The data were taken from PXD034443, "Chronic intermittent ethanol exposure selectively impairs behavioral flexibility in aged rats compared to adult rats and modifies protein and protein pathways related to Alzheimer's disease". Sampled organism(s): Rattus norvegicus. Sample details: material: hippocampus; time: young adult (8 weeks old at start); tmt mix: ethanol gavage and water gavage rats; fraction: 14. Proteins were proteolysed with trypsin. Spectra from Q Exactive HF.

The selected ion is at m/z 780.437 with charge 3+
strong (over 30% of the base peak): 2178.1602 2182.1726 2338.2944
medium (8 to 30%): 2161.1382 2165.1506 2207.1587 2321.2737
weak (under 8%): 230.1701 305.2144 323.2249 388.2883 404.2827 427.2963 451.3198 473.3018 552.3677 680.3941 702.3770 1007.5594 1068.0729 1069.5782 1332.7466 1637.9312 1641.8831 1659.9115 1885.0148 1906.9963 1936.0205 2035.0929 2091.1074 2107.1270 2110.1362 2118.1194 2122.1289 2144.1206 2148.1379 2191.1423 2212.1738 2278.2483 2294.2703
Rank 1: not identified
Neutral mass: 2338.289 Da